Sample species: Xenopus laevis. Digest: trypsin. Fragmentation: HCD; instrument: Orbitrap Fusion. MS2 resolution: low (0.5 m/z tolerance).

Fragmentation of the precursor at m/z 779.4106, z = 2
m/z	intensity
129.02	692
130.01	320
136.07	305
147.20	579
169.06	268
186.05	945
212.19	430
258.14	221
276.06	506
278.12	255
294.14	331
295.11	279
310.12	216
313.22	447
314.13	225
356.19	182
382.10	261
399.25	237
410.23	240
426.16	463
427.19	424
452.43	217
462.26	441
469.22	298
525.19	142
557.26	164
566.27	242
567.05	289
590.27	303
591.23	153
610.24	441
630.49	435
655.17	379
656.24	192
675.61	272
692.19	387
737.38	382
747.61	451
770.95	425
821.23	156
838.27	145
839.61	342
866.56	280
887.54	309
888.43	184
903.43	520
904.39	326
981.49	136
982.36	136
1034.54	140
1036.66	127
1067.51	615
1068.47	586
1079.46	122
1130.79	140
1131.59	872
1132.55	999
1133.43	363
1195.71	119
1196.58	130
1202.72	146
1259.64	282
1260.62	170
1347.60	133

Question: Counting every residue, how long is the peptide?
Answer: A total of 15 residues.

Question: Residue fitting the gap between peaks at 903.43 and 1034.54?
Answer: The step is 131.11; methionine (M) has residue mass 131.04 and matches it.

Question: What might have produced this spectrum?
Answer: GQIGAPMPGKVIDM(+15.99)K
Reliability: 0.99

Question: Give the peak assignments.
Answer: 147.20 -> y1 +K, 294.14 -> y2 +M(+15.99), 903.43 -> y8, 452.43 -> y8²⁺, 1034.54 -> y9 +M, 1131.59 -> y10 +P, 1202.72 -> y11 +A, 1259.64 -> y12 +G, 630.49 -> y12²⁺, 186.05 -> b2 +GQ, 356.19 -> b4 +IG, 655.17 -> b7 +APM, 469.22 -> b10²⁺ +PGK, 1036.66 -> b11 +V, 129.02 -> y1-H2O, 276.06 -> y2-H2O, 557.26 -> y10-H2O²⁺, 169.06 -> b2-NH3, 410.23 -> b5-NH3, 1132.55 -> b12-NH3, 399.25 -> a5, 566.27 -> y10²⁺ or b12-H2O²⁺, 656.24 -> b7 13C, 904.39 -> y8 13C, 1133.43 -> b12-NH3 13C, 1260.62 -> y12 13C